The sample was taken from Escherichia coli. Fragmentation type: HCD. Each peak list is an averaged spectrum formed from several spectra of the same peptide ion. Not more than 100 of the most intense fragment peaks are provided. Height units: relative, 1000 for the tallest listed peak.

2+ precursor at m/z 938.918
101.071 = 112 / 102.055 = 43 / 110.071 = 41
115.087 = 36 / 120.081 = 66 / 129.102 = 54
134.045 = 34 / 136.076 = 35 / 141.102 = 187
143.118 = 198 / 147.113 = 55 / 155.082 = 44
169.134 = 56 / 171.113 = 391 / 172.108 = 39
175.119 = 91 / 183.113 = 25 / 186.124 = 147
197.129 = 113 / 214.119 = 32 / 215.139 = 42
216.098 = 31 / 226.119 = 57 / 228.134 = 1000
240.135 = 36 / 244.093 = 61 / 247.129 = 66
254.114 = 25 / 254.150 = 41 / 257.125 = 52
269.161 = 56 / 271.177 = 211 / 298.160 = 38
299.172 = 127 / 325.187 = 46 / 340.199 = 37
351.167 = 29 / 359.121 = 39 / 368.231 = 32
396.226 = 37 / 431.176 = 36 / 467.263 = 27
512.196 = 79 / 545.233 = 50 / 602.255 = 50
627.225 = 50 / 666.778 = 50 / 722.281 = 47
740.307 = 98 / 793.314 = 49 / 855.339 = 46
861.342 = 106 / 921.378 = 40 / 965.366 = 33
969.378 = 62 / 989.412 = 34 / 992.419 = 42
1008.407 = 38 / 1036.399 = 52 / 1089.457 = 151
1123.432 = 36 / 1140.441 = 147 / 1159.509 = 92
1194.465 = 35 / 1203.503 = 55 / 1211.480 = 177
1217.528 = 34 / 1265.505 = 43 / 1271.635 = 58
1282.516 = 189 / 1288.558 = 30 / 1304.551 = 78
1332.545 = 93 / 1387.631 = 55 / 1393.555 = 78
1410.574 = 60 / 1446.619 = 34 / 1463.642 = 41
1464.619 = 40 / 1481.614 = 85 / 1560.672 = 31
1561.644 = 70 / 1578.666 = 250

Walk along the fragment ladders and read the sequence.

Precursor m/z 938.918 at 2+ works out to 1875.821 Da neutral mass.

Starting from water plus a proton (19.018), the y series reads from the C-terminus:
y1 134.045: +115.027 = D
y2 247.129: +113.084 = L/I
y? 512.196: +265.067 = residues left unassigned
y? 627.225: +115.029 = D
y? 740.307: +113.082 = L/I
y? 855.339: +115.032 = D
y? 969.378: +114.039 = N
y? 1140.441: +171.063 = a gap that fits G + N (order open)
y? 1211.480: +71.039 = A
y? 1282.516: +71.036 = A
y? 1410.574: +128.058 = Q
y? 1481.614: +71.040 = A
y? 1578.666: +97.052 = P
Delta mass, final y ion to intact peptide (MH+): 298.16 = residues left unassigned

The b series is read from the N-terminus and starts from a proton (1.007):
b2 171.113: +170.106 = a gap that fits A + V, or G + L/I (order open)
b3 228.134: +57.021 = G
b4 299.172: +71.038 = A
b5 396.226: +97.054 = P
b6 467.263: +71.037 = A

Sequence with mass gaps: [170.106 Da]GAPAQAA[171.063 Da]NDLD[265.067 Da]LD. L = Leu or Ile.

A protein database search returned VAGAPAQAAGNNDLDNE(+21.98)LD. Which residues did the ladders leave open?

VA accounts for the 170.106 gap (calc. 170.106).
GN accounts for the 171.063 gap (calc. 171.064).
NE(+21.98) accounts for the 265.067 gap (calc. 265.067).
Peptide mass: 1875.821 Da (calculated).

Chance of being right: 99%
Matched peaks: y1 = 134.045, y2 = 247.129, y4 = 512.196, y5 = 627.225, y6 = 740.307, y7 = 855.339, y8 = 969.378, y10 = 1140.441, y11 = 1211.480, y12 = 1282.516, y13 = 1410.574, y14 = 1481.614, y15 = 1578.666, b2 = 171.113, b3 = 228.134, b4 = 299.172, b5 = 396.226, b6 = 467.263, y13-NH3 = 1393.555, y15-NH3 = 1561.644, a2 = 143.118, a4 = 271.177, a5 = 368.231, internal-GAP = 226.119, internal-APA = 240.135, Q immonium = 101.071